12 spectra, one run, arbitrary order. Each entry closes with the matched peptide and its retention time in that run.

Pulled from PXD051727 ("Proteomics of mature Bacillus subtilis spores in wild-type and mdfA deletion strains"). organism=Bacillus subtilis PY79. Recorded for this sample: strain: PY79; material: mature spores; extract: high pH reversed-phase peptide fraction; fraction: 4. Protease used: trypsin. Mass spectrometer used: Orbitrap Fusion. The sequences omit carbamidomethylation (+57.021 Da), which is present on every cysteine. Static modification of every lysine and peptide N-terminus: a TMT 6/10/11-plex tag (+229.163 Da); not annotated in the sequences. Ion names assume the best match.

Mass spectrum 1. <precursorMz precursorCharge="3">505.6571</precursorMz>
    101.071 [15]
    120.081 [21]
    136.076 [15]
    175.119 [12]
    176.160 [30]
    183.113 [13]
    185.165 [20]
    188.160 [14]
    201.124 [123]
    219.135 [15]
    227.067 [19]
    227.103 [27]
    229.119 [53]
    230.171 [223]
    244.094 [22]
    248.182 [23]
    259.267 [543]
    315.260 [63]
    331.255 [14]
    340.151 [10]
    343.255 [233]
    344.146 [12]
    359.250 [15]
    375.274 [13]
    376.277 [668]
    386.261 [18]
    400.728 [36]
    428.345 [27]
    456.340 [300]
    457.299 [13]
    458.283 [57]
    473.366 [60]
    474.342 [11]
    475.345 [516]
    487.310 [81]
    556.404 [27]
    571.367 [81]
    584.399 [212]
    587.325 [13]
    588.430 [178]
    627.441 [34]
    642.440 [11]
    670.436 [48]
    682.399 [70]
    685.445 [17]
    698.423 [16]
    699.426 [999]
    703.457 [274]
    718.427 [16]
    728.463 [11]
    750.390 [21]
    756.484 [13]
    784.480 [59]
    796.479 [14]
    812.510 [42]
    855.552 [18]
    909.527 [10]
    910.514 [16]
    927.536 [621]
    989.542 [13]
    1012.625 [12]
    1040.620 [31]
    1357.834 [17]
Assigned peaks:
101.071 → Imm-Q
201.124 → int. DI-CO
229.119 → int. DI
230.171 → intact tag
244.094 → int. QD
315.260 → a1
343.255 → b1
344.146 → int. DID
359.250 → y1-NH3
376.277 → y1
428.345 → a2
456.340 → b2
475.345 → y2
556.404 → a3
584.399 → b3
588.430 → y3
682.399 → b4-NH3
685.445 → y4-H2O
699.426 → b4
703.457 → y4
812.510 → b5
909.527 → b6-H2O
910.514 → b6-NH3
927.536 → b6
1012.625 → a7
1040.620 → b7
Matches:
1. LLQDIDLVK | 0.99
Recorded at 86.2 min

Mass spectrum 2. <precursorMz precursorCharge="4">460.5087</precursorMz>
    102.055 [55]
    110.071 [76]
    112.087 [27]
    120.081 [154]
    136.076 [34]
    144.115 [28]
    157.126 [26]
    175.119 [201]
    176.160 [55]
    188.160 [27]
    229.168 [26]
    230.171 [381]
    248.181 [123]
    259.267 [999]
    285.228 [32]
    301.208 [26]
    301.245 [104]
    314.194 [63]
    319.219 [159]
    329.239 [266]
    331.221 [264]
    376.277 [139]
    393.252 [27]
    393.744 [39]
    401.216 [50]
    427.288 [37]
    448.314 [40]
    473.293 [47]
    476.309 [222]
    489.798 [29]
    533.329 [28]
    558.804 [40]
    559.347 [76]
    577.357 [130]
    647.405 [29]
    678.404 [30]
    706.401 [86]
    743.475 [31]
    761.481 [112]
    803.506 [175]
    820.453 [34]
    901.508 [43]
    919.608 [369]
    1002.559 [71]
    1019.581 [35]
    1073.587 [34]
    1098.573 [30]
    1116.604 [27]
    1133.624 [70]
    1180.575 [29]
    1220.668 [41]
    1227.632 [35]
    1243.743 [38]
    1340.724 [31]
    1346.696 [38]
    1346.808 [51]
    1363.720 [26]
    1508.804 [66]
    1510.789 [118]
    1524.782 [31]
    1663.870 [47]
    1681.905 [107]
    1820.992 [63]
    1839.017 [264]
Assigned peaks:
102.055 → Imm-E
112.087 → Imm-R-NH3
120.081 → Imm-F
175.119 → y1
230.171 → intact tag
301.245 → a1
314.194 → y2-NH3
329.239 → b1
331.221 → y2
393.252 → y4-H2O^2
393.744 → y4-NH3^2
448.314 → a2
476.309 → b2
558.804 → y7-NH3^2
559.347 → b3-H2O
577.357 → b3
678.404 → a4
706.401 → b4
803.506 → y4
901.508 → y5-NH3
1002.559 → y6-NH3
1019.581 → y6
1116.604 → y7-NH3
1133.624 → y7
1346.696 → y9-NH3
1363.720 → y9
1508.804 → b9
1510.789 → y10
1839.017 → precursor
Matches:
1. VFTENTDKDRR | 0.99
Recorded at 28.3 min

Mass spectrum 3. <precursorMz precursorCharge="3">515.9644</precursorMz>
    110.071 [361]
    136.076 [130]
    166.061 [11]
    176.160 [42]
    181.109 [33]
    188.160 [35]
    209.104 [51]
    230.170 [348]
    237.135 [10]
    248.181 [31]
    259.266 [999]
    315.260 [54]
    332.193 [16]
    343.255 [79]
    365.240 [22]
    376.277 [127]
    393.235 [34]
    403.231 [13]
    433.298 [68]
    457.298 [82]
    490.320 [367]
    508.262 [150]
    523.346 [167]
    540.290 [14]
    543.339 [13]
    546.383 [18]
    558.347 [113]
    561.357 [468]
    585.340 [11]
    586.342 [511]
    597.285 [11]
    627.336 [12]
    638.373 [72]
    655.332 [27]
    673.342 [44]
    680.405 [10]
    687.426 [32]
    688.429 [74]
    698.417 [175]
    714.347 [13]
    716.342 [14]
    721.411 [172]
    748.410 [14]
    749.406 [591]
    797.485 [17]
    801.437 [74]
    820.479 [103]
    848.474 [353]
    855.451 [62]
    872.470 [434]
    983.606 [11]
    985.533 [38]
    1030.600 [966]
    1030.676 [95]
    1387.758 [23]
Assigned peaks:
110.071 → Imm-H
136.076 → Imm-Y
181.109 → int. HA-CO
209.104 → int. HA
230.170 → intact tag
237.135 → int. VH
315.260 → a1
343.255 → b1
376.277 → y1
433.298 → y2
457.298 → b2
490.320 → y3
558.347 → a3
561.357 → y4
586.342 → b3
698.417 → y5
721.411 → a4
749.406 → b4
797.485 → y6
820.479 → a5
848.474 → b5
985.533 → b6
Matches:
1. LNEYVHAGGK | 0.99
Recorded at 40.6 min

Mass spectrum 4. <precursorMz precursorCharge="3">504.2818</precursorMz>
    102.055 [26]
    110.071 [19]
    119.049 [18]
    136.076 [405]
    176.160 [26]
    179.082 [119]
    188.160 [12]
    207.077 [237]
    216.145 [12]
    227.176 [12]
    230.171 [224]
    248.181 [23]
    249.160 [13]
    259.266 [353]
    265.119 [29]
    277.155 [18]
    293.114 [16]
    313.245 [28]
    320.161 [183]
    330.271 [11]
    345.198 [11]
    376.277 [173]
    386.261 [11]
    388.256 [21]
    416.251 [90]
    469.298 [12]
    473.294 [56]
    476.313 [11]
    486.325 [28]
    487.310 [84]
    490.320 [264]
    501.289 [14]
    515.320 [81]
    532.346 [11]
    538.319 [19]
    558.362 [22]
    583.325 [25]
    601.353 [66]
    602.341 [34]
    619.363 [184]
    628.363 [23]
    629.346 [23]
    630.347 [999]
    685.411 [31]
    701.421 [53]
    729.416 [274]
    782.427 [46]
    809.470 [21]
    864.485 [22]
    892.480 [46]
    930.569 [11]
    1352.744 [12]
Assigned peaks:
102.055 → Imm-E
136.076 → Imm-Y
230.171 → intact tag
265.119 → int. YE-CO
293.114 → int. YE
376.277 → y1
388.256 → a1
416.251 → b1
473.294 → y2-NH3
490.320 → y2
515.320 → b2
601.353 → y3-H2O
619.363 → y3
630.347 → b3
701.421 → a4
729.416 → b4
782.427 → y4
864.485 → a5
892.480 → b5
Matches:
1. WVDVYENK | 0.99
Recorded at 60.2 min

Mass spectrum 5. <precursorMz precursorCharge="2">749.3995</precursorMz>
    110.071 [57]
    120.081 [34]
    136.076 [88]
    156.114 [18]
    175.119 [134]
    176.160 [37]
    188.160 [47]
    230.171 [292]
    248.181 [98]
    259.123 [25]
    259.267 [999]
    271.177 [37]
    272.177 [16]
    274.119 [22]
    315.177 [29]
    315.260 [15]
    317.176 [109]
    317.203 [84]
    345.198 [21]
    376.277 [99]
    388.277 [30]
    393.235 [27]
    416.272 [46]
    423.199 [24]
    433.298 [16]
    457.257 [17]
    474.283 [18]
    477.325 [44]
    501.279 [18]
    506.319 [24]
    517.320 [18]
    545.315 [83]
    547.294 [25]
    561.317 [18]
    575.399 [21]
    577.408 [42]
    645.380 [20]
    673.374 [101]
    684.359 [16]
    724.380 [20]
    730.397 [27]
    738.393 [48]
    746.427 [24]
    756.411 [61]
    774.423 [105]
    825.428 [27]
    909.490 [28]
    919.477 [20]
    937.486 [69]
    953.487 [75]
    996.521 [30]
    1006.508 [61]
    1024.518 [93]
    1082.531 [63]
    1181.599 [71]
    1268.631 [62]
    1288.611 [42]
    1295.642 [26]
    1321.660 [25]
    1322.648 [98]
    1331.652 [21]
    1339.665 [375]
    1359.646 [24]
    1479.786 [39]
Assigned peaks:
136.076 → Imm-Y
175.119 → y1
230.171 → intact tag
271.177 → y2-NH3
317.203 → b1
388.277 → a2
416.272 → b2
457.257 → y3-NH3
474.283 → y3
517.320 → a3
545.315 → b3
561.317 → y4
645.380 → a4
673.374 → b4
724.380 → y5
746.427 → a5
756.411 → b5-H2O
774.423 → b5
825.428 → y6
909.490 → a6
919.477 → b6-H2O
937.486 → b6
953.487 → y7
996.521 → a7
1006.508 → b7-H2O
1024.518 → b7
1082.531 → y8
1181.599 → y9
Matches:
1. SVEQTYSWLR | 0.99
Recorded at 59.3 min

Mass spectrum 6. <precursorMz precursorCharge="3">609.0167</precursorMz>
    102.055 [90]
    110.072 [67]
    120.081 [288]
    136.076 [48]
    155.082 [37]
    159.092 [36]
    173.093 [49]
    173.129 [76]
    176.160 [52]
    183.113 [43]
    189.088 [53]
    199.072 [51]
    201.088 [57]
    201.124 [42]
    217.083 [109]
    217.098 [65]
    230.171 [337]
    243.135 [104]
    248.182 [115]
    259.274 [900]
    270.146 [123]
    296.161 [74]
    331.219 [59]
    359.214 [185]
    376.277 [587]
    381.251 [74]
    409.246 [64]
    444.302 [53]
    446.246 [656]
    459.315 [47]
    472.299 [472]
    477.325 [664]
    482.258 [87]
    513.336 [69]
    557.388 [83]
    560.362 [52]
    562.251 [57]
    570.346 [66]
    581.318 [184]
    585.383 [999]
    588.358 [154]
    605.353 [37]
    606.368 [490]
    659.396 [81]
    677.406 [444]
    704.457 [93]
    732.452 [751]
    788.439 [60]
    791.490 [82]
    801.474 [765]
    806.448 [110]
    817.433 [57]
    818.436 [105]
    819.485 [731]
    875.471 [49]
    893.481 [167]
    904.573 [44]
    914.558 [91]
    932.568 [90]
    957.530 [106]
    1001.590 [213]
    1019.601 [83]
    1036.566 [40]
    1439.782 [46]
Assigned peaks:
102.055 → Imm-E
120.081 → Imm-F
173.093 → int. EA-CO
173.129 → int. SL-CO
183.113 → int. SL-H2O
189.088 → int. SE-CO
199.072 → int. SE-H2O
201.088 → int. EA
201.124 → int. SL
217.083 → int. SE
230.171 → intact tag
331.219 → a1
359.214 → b1
376.277 → y1
444.302 → a2
459.315 → y2-H2O
472.299 → b2
477.325 → y2
557.388 → a3
585.383 → b3
588.358 → y3-H2O
606.368 → y3
659.396 → y4-H2O
677.406 → y4
704.457 → a4
732.452 → b4
788.439 → y5-H2O
791.490 → a5
801.474 → b5-H2O
806.448 → y5
819.485 → b5
875.471 → y6-H2O
893.481 → y6
904.573 → a6
914.558 → b6-H2O
932.568 → b6
1001.590 → b7-H2O
1019.601 → b7
Matches:
1. ELLFSLSEAETK | 0.99
Recorded at 83.4 min

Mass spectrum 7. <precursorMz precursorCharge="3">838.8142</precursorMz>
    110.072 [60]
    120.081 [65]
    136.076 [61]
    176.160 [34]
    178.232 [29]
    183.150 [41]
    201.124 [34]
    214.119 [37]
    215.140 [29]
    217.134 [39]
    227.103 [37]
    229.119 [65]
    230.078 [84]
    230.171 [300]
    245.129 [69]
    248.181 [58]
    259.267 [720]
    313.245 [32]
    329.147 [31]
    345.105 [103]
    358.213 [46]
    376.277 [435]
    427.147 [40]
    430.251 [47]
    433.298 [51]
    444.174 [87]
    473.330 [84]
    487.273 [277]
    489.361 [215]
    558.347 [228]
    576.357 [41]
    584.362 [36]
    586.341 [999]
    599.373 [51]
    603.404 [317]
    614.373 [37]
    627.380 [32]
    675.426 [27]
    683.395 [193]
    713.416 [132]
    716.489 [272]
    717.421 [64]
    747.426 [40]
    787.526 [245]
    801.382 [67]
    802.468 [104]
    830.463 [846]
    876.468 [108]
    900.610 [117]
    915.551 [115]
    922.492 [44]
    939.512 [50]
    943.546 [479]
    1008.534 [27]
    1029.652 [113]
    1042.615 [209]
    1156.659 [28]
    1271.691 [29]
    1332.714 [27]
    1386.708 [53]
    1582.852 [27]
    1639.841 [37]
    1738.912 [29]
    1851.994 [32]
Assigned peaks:
120.081 → Imm-F
201.124 → int. VE-CO
214.119 → int. VN
217.134 → int. PF-CO
229.119 → int. VE
230.078 → int. ND
230.171 → intact tag
245.129 → int. PF
329.147 → int. VND
345.105 → int. NDD
358.213 → int. PFI
376.277 → y1
430.251 → b2
444.174 → int. VNDD
487.273 → b3
489.361 → y2
558.347 → a4
586.341 → b4
603.404 → y3
683.395 → b5
716.489 → y4
787.526 → y5
802.468 → a6
830.463 → b6
900.610 → y6
915.551 → a7
943.546 → b7
1029.652 → y7
1042.615 → b8
1156.659 → b9
1271.691 → b10
1386.708 → b11
Matches:
1. EAGVPFIVNDDVELALNLK | 0.99
Recorded at 108.0 min

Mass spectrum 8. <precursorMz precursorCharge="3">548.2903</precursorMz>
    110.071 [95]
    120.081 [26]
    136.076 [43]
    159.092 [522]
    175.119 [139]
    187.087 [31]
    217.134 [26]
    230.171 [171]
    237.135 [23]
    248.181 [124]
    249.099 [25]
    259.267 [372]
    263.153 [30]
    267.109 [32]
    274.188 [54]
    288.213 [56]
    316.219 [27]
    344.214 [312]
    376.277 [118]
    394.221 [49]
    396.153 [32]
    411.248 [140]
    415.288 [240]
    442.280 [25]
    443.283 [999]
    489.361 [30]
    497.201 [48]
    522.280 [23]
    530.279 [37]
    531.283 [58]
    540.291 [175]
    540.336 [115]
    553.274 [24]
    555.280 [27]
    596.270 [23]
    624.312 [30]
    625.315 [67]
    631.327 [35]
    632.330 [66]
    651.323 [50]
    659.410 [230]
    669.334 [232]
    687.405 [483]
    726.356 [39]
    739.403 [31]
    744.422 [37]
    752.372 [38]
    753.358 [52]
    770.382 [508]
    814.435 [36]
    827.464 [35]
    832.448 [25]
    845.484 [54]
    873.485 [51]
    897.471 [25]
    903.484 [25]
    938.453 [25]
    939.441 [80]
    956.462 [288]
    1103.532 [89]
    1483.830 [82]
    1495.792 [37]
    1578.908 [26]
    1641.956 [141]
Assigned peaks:
110.071 → Imm-H
120.081 → Imm-F
159.092 → Imm-W
175.119 → y1
230.171 → intact tag
237.135 → int. HV
249.099 → int. EH-H2O
267.109 → int. EH
274.188 → y2
316.219 → a1
344.214 → b1
394.221 → y3-NH3
396.153 → int. EEH
411.248 → y3
415.288 → a2
443.283 → b2
497.201 → int. TEEH
522.280 → y4-H2O
540.291 → y4
540.336 → b3
651.323 → y5-H2O
659.410 → a4
669.334 → y5
687.405 → b4
752.372 → y6-H2O
753.358 → y6-NH3
770.382 → y6
845.484 → a5
873.485 → b5
938.453 → y7-H2O
939.441 → y7-NH3
956.462 → y7
1103.532 → y8
Matches:
1. NVPFWTEEHVR | 0.99
Likely also present: QGDTLSAIASQYR [z=3] - b3 530.279, y4 553.274, y5 624.312, b4 631.327
Recorded at 53.3 min

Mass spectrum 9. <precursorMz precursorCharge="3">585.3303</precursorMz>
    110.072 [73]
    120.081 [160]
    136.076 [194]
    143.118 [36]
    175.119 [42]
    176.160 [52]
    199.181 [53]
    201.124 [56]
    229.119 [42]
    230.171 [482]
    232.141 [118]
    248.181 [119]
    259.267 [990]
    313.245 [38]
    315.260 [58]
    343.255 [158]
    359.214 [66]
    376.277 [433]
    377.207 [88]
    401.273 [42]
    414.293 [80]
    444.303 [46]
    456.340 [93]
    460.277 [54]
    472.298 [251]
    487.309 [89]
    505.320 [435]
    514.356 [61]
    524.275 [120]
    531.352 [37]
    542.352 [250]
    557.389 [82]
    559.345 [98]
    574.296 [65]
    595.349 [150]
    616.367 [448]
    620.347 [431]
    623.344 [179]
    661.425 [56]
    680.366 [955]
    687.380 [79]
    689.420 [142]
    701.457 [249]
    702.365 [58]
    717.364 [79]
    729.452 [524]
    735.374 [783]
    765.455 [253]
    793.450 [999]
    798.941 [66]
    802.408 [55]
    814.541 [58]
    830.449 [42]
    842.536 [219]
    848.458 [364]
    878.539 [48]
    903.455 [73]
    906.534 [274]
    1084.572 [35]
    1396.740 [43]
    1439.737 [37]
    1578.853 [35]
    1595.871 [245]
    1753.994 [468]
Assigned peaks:
120.081 → Imm-F
201.124 → int. ID-CO
229.119 → int. ID
230.171 → intact tag
376.277 → y1
377.207 → b1
460.277 → b2-CH4SO
487.309 → y2-H2O
505.320 → y2
524.275 → b2
559.345 → b3-CH4SO
595.349 → a3
616.367 → b4-CH4SO
620.347 → y3
623.344 → b3
680.366 → b4
717.364 → y4-H2O
729.452 → b5-CH4SO
735.374 → y4
765.455 → a5
793.450 → b5
830.449 → y5-H2O
842.536 → b6-CH4SO
848.458 → y5
878.539 → a6
906.534 → b6
1753.994 → precursor
Matches:
1. M[Oxidation]FVGLIIDDEK | 0.99
Likely also present: IAQFYTDLNIDGR [z=3] - y1 175.119, y2 232.141, b2 414.293, b3 542.352, y5 574.296, y6 687.380, b4 689.420, y7 802.408, y8 903.455
Recorded at 80.0 min

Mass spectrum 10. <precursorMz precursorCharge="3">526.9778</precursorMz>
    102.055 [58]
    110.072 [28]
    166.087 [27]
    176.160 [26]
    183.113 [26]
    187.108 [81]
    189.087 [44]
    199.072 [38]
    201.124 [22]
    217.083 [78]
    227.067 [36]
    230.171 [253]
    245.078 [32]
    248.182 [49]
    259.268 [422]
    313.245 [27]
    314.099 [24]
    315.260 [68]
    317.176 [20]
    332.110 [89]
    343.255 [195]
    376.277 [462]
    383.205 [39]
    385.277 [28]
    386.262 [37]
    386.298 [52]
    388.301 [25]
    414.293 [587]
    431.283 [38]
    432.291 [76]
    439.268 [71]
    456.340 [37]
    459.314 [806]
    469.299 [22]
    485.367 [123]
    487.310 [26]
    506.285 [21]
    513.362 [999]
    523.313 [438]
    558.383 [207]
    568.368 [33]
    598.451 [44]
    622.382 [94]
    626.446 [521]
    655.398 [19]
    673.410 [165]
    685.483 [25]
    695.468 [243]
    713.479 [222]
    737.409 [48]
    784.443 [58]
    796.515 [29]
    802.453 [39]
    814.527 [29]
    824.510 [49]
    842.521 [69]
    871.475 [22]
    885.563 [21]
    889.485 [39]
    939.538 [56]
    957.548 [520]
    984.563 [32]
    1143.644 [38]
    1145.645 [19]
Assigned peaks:
102.055 → Imm-E
183.113 → int. LS-H2O
189.087 → int. SE-CO
199.072 → int. SE-H2O
201.124 → int. LS
217.083 → int. SE
227.067 → int. ED-H2O
230.171 → intact tag
245.078 → int. ED
314.099 → int. SED-H2O
315.260 → a1
332.110 → int. SED
343.255 → b1
376.277 → y1
386.298 → a2
414.293 → b2
459.314 → y2-CH4SO
485.367 → a3
506.285 → y2-NH3
513.362 → b3
523.313 → y2
558.383 → y3-CH4SO
598.451 → a4
622.382 → y3
626.446 → b4
673.410 → y4-CH4SO
685.483 → a5
695.468 → b5-H2O
713.479 → b5
737.409 → y4
802.453 → y5-CH4SO
814.527 → a6
824.510 → b6-H2O
842.521 → b6
889.485 → y6-CH4SO
939.538 → b7-H2O
957.548 → b7
Matches:
1. LAVLSEDVM[Oxidation]K | 0.99
Recorded at 64.8 min

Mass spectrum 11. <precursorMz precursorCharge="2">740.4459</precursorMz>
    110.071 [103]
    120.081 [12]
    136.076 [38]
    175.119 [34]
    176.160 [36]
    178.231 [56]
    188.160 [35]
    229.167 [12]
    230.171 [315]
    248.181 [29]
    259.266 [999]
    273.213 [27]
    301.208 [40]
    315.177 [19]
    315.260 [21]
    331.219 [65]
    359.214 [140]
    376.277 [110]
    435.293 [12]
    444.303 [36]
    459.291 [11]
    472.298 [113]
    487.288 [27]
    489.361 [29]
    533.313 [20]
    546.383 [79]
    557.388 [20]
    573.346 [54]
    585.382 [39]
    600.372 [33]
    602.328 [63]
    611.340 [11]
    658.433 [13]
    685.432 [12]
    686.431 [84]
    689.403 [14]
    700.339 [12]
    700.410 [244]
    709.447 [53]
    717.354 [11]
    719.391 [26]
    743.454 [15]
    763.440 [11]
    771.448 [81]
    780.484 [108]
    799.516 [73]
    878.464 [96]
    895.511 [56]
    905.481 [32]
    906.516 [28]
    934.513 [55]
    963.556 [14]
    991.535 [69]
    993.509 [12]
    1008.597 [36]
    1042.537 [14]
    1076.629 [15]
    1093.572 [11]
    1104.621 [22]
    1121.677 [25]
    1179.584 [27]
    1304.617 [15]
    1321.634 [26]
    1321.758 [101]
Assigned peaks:
136.076 → Imm-Y
230.171 → intact tag
331.219 → a1
359.214 → b1
376.277 → y1
444.303 → a2
472.298 → b2
489.361 → y2
546.383 → y3
557.388 → a3
585.382 → b3
700.410 → b4
709.447 → y4
743.454 → a5
771.448 → b5
780.484 → y5
895.511 → y6
906.516 → a6
934.513 → b6
991.535 → b7
1008.597 → y7
1076.629 → a8
1104.621 → b8
1121.677 → y8
Matches:
1. ELLDAYGLK | 0.99
Recorded at 71.1 min

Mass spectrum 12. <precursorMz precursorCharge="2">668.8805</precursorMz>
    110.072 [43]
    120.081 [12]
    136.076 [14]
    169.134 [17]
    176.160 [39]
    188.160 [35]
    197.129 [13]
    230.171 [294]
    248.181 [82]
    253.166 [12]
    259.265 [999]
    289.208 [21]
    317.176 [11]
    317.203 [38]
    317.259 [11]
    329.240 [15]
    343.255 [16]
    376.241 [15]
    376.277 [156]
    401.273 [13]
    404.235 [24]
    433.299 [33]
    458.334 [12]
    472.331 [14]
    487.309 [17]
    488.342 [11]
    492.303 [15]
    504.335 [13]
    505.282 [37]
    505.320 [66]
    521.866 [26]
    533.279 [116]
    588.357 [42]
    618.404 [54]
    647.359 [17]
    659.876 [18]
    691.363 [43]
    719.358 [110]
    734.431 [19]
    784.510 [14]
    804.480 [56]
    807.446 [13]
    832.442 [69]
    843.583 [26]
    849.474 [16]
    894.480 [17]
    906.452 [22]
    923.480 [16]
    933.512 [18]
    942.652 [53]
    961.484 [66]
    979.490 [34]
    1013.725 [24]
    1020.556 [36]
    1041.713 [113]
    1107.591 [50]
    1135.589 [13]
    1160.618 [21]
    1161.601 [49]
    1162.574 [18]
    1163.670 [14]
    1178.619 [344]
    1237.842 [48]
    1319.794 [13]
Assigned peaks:
230.171 → intact tag
289.208 → a1
317.203 → b1
376.241 → a2
376.277 → y1
404.235 → b2
487.309 → y2-H2O
505.282 → a3
505.320 → y2
533.279 → b3
618.404 → y3
659.876 → precursor-H2O^2
691.363 → a4
719.358 → b4
804.480 → y4
832.442 → b5
961.484 → b6
1020.556 → y6
Matches:
1. SSEWLEK | 0.99
Recorded at 48.6 min